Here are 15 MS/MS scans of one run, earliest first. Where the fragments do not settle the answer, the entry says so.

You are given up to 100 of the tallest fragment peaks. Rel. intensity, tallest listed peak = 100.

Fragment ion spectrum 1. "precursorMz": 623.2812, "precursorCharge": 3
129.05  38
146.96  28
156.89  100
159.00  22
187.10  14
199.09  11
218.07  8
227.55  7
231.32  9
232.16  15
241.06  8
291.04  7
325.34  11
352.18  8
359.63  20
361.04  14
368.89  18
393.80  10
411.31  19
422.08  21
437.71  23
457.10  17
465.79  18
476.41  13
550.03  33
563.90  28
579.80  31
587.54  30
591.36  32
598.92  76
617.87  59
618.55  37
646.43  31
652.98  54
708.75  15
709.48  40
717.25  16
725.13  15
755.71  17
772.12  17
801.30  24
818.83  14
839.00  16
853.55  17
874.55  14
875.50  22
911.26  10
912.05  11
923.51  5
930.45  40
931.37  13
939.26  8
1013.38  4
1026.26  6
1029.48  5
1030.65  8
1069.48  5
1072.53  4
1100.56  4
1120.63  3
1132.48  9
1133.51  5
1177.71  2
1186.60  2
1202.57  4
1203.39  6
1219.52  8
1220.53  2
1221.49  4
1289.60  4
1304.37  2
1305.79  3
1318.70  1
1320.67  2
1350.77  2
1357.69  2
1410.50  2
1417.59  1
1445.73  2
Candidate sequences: {"HGNIQVSCVECSNQHGR": "very high"}
Fragment ions:
ion	m/z
y1-18	156.89
y8	930.45
b5	550.03
y7	801.30
b4	422.08
b8-18(2+)	411.31
y8(2+)	465.79
y3 or b7(2+)	368.89
y2	232.16
b15(2+)	818.83
y8 iso1	931.37
b6(2+)	325.34
y10	1132.48
y11	1219.52
y3-17	352.18
b3-18	291.04
y9	1029.48
y10 iso1	1133.51
y11 iso1	1220.53

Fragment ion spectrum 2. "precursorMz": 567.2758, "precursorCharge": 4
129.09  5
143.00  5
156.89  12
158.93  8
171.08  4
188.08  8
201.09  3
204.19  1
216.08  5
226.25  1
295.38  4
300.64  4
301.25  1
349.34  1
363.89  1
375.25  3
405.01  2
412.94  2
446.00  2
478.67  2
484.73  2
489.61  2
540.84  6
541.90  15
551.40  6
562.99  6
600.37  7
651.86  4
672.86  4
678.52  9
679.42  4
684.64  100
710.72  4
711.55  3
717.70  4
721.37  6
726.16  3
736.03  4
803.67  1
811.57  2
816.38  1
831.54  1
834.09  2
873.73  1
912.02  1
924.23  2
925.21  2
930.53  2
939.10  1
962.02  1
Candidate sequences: {"NTPSEDDRREHLSEPQSLR": "high"}
Fragment ions:
ion	m/z
y17(3+)	684.64
y13(3+)	541.90
b3(2+) or y1-18	156.89
y17-18(3+)	678.52
y5	600.37
parent-18(4+)	562.99
b2	216.08
y5(2+)	300.64
b12(2+)	726.16
y3	375.25

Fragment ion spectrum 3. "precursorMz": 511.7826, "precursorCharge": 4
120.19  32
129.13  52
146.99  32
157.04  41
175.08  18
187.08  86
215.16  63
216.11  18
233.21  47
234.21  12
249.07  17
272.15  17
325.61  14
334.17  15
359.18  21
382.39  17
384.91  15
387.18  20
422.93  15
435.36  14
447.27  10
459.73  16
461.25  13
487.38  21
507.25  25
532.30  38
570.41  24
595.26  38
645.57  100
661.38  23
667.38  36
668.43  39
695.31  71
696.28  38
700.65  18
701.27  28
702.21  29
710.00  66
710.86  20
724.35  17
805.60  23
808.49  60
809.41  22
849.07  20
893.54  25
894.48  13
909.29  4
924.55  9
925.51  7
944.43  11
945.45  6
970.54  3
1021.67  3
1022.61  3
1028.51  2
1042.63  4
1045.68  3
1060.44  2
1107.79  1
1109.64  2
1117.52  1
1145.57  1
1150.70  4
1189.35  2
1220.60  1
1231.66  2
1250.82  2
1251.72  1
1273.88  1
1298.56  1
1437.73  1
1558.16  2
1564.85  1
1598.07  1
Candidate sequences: {"LFSSSSNATKKPEPPVNLK": "very high"}
Fragment ions:
ion	m/z
y1-18	129.13
a2	233.21
y6	667.38
y1	146.99
Imm-F	120.19
parent-18(4+)	507.25
y8	893.54
y5	570.41
y15(2+)	805.60
y12(2+)	661.38
y16(2+)	849.07
b11(3+)	384.91
y6(2+)	334.17
b4	435.36
y8 iso1	894.48
y8(2+)	447.27
y9	1021.67
y11	1250.82
y11 iso1	1251.72

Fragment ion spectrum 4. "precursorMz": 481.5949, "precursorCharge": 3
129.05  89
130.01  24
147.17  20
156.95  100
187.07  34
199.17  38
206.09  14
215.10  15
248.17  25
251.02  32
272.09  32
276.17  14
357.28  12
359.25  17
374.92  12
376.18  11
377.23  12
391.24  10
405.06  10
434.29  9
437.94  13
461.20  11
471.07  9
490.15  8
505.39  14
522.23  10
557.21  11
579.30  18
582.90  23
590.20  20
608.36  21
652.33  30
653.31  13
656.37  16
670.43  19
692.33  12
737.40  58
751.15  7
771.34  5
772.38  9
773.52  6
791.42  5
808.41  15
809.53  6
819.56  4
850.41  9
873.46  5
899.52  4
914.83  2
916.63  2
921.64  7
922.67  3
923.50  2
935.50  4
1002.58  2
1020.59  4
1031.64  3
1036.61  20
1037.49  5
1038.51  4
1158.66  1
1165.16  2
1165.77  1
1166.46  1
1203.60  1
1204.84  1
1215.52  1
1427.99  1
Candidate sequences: {"MFKDIGVFKETK": "very high"}
Fragment ions:
ion	m/z
y1-18	129.05
a2	251.02
y5	652.33
y2	248.17
y10(2+)	582.90
y1	147.17
y9	1036.61
y3-18	359.25
y11(2+)	656.37
y7	808.41
y4	505.39
y5 iso1	653.31
y11(3+)	437.94
b6	692.33
y3	377.23
y8(2+) or b8-17(2+)	461.20
y6(2+)	376.18
b4	522.23
y7(2+)	405.06
y8	921.64
y7 iso1	809.53
b7	791.42
y9 iso1	1037.49
y8 iso1	922.67

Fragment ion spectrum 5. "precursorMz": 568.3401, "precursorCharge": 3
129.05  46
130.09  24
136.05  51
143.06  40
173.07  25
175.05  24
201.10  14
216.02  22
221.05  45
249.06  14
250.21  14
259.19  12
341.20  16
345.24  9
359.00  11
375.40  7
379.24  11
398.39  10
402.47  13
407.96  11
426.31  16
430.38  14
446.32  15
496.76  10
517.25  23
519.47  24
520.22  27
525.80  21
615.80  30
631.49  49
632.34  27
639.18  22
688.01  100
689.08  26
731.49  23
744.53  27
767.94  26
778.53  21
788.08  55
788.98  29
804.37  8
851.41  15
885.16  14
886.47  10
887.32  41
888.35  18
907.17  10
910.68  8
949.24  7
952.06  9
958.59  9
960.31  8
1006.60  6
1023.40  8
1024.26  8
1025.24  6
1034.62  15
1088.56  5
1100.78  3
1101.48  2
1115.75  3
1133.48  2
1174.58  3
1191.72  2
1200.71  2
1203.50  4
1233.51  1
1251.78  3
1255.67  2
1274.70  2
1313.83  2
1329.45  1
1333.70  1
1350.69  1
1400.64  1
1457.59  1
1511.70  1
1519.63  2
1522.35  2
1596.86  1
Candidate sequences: {"GASLLARPGHSLIAAIR": "very high"}
Fragment ions:
ion	m/z
y13(2+)	688.01
y15(2+)	788.08
y12(2+)	631.49
b2	129.05
y14(2+)	744.53
y1	175.05
b3	216.02
y15(3+)	525.80
y3-18	341.20
y10	1034.62
y4	430.38
y3	359.00
y14(3+)	496.76
b10	960.31

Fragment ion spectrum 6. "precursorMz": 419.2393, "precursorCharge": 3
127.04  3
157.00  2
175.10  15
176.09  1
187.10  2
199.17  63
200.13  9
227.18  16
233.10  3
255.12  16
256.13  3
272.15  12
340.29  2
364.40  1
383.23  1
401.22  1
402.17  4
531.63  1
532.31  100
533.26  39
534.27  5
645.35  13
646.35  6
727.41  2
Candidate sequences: {"LNLGLVNEDIR": "low", "FTDTVYKLLR": "very low"}
Fragment ions, taking the likeliest candidate:
ion	m/z
y4	532.31
y4 iso1	533.26
y1	175.10

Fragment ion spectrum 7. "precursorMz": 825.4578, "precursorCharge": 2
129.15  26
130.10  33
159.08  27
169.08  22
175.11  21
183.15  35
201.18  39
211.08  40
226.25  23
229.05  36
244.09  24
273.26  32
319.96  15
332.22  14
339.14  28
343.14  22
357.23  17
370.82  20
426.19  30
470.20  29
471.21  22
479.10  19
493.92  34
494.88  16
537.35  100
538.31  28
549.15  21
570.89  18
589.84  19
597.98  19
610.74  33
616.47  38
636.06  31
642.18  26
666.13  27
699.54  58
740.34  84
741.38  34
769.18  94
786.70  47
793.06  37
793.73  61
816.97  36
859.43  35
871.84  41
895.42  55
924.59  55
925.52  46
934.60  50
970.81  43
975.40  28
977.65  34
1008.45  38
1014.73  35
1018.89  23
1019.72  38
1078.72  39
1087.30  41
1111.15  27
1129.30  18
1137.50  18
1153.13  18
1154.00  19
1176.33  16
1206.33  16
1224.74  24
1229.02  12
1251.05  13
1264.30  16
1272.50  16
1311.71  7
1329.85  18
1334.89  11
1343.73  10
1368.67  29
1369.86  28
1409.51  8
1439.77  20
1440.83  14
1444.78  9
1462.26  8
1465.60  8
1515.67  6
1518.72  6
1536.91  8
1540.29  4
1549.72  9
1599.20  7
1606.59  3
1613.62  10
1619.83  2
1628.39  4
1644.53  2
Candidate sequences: {"LPAGSSELALSSPPPVK": "very high"}
Fragment ions:
ion	m/z
y5	537.35
y16(2+)	769.18
y9	895.42
b2	211.08
y10	1008.45
a2	183.15
b5	426.19
y14	1368.67
b4	339.14
y14 iso1	1369.86
y5 iso1	538.31
y1-18	129.15
b7	642.18
y12	1224.74
y3	343.14
y15	1439.77
y11	1137.50
y15 iso1	1440.83
y16	1536.91
y13	1311.71
y16-18	1518.72

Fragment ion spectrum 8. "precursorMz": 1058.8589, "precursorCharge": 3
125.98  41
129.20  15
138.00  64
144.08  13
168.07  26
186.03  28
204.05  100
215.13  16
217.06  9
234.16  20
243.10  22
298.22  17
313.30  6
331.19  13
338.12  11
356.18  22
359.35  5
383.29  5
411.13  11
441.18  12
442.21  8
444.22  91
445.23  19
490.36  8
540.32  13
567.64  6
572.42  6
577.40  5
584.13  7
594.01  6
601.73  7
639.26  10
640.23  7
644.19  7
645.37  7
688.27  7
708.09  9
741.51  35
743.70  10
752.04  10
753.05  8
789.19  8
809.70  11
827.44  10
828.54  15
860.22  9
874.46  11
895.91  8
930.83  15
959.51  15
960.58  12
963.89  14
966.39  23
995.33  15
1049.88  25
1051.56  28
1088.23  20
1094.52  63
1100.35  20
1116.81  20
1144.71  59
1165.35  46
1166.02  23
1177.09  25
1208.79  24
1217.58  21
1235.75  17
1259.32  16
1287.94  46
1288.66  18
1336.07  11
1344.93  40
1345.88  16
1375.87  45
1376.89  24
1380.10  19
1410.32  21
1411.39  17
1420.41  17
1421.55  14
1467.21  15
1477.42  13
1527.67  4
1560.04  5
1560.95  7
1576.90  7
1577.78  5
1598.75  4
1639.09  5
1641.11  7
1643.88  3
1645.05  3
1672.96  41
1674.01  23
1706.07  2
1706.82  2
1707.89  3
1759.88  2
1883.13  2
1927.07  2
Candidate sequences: {"ELLMNGTSPTAEAIGLKGSSPTSPCSSVQPSK": "high"}
Fragment ions:
ion	m/z
y27(2+)	1287.94
y24(2+)	1165.35
y28(2+)	1344.93
y25(2+)	1208.79
y20(2+)	966.39
b3	356.18
b2	243.10
y29(2+)	1410.32
y12	1217.58
y2	234.16
y23(2+)	1116.81
y26(2+)	1259.32
a2	215.13
y19(2+)	930.83
y1-18	129.20
y30(2+)	1467.21
y3	331.19
y5-18	540.32
y4-18	441.18
b3-18	338.12
y2-17	217.06
y16(2+)	789.19
y6	645.37
y16	1576.90
b5-17	584.13
y3-18	313.30
y16 iso1	1577.78
b16	1598.75

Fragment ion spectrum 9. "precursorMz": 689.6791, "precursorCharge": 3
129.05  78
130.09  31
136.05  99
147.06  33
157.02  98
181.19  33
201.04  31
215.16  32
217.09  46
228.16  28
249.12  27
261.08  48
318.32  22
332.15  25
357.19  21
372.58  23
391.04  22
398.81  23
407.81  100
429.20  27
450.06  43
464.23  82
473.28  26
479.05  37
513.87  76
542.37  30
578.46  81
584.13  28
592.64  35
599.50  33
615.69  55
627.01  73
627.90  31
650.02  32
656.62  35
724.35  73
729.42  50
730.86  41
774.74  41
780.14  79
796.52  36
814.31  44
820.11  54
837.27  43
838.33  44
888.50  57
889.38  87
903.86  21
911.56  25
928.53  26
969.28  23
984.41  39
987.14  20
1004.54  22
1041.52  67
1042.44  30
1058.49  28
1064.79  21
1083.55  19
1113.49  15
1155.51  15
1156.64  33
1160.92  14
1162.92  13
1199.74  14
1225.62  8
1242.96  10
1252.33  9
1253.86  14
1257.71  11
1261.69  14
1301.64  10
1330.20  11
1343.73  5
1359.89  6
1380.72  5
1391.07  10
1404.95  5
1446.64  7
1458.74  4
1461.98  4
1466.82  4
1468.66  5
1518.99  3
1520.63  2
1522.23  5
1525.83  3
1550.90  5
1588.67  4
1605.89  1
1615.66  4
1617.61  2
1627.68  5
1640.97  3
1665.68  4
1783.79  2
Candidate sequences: {"YQHNRDLVGFLNMFANK": "very high"}
Fragment ions:
ion	m/z
b6(2+)	407.81
Imm-Y	136.05
b7(2+)	464.23
y1-18	129.05
b8(2+)	513.87
y6	724.35
y9	1041.52
y15(2+)	888.50
b10(2+)	615.69
y14(2+)	820.11
b12(2+)	729.42
y2	261.08
b6	814.31
y7	837.27
y8	984.41
y4	479.05
y15(3+)	592.64
y1	147.06
b3(2+)	215.16
y9 iso1	1042.44
b9(2+)	542.37
b3	429.20
y3	332.15
b6-18(2+)	398.81
b15(2+)	903.86
b9	1083.55
b11	1343.73
b13	1588.67

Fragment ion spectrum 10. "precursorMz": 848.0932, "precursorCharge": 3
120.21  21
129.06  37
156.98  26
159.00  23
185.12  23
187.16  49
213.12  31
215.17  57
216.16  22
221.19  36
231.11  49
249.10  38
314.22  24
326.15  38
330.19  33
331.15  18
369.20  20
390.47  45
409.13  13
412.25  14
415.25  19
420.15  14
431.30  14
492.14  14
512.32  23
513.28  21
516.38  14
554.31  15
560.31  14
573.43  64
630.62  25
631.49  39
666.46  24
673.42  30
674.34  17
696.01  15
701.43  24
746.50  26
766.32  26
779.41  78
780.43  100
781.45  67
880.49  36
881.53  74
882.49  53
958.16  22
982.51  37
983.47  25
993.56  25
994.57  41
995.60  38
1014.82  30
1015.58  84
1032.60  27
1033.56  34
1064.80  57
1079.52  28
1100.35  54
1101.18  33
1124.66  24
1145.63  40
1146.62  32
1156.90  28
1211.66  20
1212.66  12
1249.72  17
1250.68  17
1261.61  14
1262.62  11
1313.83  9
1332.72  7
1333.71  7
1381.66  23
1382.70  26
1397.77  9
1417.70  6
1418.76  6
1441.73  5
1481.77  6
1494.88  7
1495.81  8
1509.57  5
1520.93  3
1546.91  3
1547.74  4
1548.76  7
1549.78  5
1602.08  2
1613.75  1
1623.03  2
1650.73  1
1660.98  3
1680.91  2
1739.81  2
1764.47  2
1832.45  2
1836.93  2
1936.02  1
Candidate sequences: {"ETLAVNYEKEEEFLTNELSRK": "high"}
Fragment ions:
ion	m/z
y17(2+)	1064.80
y18(2+)	1100.35
b2	231.11
y3	390.47
b3-18	326.15
y1-18	129.06
b2-18	213.12
y16(2+)	1014.82
y19(2+)	1156.90
y6	746.50
y15(2+)	958.16
Imm-F	120.21
b4	415.25
y9(2+)	554.31
y12 iso1	1495.81
y12	1494.88
b12-17	1418.76
b12-18	1417.70
y13	1623.03

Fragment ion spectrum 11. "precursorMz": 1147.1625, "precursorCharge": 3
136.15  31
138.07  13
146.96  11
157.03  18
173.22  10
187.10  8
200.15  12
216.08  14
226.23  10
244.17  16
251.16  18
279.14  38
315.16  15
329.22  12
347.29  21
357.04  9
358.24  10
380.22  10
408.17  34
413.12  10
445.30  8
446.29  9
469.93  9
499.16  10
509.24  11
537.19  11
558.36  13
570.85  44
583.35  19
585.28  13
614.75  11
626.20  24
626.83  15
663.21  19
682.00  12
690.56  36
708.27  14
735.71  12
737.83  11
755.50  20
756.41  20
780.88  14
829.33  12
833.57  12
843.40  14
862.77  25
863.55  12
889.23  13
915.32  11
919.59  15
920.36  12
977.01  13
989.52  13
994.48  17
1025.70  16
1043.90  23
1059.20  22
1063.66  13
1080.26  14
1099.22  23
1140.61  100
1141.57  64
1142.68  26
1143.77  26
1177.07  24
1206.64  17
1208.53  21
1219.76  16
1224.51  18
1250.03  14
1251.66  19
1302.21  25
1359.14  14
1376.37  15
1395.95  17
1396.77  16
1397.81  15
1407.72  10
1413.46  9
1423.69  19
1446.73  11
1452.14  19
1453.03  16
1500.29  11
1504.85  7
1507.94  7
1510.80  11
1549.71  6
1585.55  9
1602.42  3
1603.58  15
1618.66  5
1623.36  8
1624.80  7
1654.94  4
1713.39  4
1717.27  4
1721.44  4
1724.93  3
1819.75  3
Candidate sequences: {"YDEEGGGEEDQDYDLSQLQQPEAMEHVLSK": "very high"}
Fragment ions:
ion	m/z
y10	1140.61
y10 iso1	1141.57
y10(2+)	570.85
b2	279.14
b3	408.17
Imm-Y	136.15
y22(2+)	1302.21
y3	347.29
y13(2+)	755.50
y5	583.35
y26(2+)	1452.14
y11-17	1251.66
y25(2+)	1423.69
a2	251.16
y12	1396.77
y16(2+)	919.59
b28(2+)	1603.58
y12 iso1	1397.81
b7	708.27
y7	843.40
y17(2+)	977.01
y3-18	329.22
b4	537.19
a4	509.24
a3	380.22
b14-17	1585.55
y4	446.29
y27-18(2+)	1507.94
b14	1602.42
y15	1724.93

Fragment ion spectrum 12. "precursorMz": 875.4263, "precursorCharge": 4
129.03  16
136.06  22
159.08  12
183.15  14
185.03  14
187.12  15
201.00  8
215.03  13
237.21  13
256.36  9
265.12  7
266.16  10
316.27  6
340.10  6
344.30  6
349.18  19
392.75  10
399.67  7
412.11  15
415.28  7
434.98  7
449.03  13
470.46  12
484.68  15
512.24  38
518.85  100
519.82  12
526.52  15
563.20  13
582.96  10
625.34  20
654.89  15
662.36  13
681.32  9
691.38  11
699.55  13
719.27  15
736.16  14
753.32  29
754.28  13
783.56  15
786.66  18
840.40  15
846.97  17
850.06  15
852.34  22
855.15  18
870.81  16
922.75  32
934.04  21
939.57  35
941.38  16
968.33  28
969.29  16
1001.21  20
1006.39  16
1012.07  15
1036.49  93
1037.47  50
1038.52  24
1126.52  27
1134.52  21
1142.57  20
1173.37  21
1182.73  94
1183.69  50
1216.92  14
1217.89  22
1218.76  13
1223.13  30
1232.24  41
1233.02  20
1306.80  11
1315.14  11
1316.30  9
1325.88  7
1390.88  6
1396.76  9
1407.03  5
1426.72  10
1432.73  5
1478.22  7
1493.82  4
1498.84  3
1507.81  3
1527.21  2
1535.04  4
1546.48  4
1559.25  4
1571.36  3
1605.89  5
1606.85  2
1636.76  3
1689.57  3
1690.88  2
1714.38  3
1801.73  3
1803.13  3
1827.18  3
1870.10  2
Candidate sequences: {"VGGPSKEGGAGAVDEDDFIKAFTDVPSVQIYSSR": "very high"}
Fragment ions:
ion	m/z
y9(2+)	518.85
b24(2+) or b14	1182.73
y9	1036.49
y9 iso1	1037.47
b25(2+)	1232.24
y4	512.24
y8	939.57
b25-18(2+)	1223.13
y6	753.32
b12	968.33
y7	852.34
Imm-Y	136.06
y5	625.34
b21(2+)	1001.21
y3	349.18
a2	129.03
b12 iso1	969.29
b12(2+)	484.68
b10	840.40
y21(2+)	1216.92
y6 iso1	754.28
y8(2+)	470.46
b27-18(2+)	1315.14
b16	1426.72
y28-18(2+)	1478.22
y13	1498.84
b19	1801.73

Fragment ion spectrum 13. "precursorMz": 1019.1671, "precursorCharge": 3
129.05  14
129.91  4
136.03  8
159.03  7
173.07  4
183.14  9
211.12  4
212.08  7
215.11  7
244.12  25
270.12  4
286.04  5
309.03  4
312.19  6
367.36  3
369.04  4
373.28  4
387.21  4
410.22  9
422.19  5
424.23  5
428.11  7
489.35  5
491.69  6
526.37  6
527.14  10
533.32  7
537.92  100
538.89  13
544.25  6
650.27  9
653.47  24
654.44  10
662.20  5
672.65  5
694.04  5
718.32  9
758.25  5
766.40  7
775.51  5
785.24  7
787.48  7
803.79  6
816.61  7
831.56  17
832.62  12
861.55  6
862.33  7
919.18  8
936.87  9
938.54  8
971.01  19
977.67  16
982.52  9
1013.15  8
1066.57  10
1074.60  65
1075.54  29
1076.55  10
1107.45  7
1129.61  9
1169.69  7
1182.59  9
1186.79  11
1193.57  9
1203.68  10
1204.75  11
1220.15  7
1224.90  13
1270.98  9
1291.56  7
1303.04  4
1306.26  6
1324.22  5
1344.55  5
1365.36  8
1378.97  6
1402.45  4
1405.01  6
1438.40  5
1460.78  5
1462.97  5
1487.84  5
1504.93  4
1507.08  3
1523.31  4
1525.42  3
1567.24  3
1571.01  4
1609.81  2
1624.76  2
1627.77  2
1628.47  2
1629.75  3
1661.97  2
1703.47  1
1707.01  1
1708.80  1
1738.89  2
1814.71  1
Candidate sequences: {"QDSNVNEEWKSMFGSLEPPNIPQALPK": "high"}
Fragment ions:
ion	m/z
y10(2+)	537.92
y10	1074.60
y10 iso1	1075.54
y2 or b2	244.12
y6	653.47
y9 or y18(2+)	977.67
y1-18	129.05
y11-17	1186.79
y6 iso1	654.44
b5-17	527.14
y11	1203.68
y4-18	410.22
b17-18(2+)	982.52
parent-18(3+)	1013.15
Imm-W	159.03
y7	766.40
b7	787.48
b5	544.25
y9(2+)	489.35
y14	1460.78
y16	1738.89

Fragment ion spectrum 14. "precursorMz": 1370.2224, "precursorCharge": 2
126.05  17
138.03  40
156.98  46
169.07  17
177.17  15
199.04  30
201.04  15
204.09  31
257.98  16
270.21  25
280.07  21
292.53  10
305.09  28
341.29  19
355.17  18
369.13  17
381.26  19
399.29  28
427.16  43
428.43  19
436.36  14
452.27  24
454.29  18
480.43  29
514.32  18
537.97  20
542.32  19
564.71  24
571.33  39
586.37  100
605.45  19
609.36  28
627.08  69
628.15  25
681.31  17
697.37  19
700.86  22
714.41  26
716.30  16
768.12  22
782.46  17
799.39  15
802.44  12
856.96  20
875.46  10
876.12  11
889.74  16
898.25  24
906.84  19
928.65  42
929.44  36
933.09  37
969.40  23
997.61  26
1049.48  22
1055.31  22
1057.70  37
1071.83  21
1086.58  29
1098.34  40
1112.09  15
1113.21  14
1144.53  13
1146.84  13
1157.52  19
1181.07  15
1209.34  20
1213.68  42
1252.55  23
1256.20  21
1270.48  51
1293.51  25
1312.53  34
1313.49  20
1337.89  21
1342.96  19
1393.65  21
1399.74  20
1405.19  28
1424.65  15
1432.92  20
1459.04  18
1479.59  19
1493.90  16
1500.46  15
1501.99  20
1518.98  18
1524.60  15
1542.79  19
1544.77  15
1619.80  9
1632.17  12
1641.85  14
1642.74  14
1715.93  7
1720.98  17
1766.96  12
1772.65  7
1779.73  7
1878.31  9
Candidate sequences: {"LSPTVEPSSTVVSLEWVDVQPAIGTK": "very high"}
Fragment ions:
ion	m/z
y6	586.37
b6	627.08
y24(2+)	1270.48
y9	928.65
y11	1213.68
b11	1098.34
b5-18	480.43
y3	305.09
b6-18	609.36
b4	399.29
y7	714.41
b6 iso1	628.15
a3	270.21
b9	898.25
b3-18	280.07
y14	1542.79
b4-18	381.26
y7-17	697.37
b2	201.04
y15 iso1	1642.74
y15	1641.85

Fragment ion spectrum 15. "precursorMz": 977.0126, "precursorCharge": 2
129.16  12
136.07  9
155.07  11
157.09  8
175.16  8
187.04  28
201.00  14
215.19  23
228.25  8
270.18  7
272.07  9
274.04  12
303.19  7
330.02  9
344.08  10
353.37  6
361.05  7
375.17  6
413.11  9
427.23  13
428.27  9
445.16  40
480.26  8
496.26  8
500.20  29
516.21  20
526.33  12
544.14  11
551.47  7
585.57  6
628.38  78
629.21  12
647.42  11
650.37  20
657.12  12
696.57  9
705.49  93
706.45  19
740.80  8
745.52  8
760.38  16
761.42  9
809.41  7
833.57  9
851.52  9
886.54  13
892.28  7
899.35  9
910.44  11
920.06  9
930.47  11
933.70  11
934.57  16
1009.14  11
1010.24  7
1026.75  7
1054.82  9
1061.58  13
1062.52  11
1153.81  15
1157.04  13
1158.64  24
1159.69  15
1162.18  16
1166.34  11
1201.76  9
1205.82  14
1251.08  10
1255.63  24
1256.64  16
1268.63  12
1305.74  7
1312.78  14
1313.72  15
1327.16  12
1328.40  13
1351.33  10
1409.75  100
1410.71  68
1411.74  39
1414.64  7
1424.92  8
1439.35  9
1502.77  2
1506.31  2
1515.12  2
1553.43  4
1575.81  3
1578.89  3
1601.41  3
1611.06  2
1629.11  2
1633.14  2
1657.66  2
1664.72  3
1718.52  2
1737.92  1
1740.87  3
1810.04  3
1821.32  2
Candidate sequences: {"TLDDVPGPPMGILFPEVR": "very high"}
Fragment ions:
ion	m/z
y13	1409.75
y13(2+)	705.49
y11(2+)	628.38
y13 iso1	1410.71
b4	445.16
y4	500.20
a2	187.04
y11	1255.63
y10	1158.64
b2	215.19
a5	516.21
y11 iso1	1256.64
y6	760.38
y10 iso1	1159.69
y12	1312.78
y9	1061.58
b4-18	427.23
y12(2+)	657.12
b5-18	526.33
y2	274.04
y8	930.47
y5	647.42
b5	544.14
b3	330.02
y6 iso1	761.42
y1-18	157.09
y1	175.16

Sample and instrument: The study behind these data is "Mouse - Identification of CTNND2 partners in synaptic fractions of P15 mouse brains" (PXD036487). Source species: Mus musculus. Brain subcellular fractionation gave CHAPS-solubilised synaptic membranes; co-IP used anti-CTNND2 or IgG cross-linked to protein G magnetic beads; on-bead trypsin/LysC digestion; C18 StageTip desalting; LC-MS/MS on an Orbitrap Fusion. Experimental condition: strain: Swiss; material: brain synaptic membrane fraction; time: postnatal day 15. Digestion protease: trypsin. Instrument: Orbitrap Fusion (fragmentation by HCD). The fragment scans are low resolution (about ±0.5 m/z).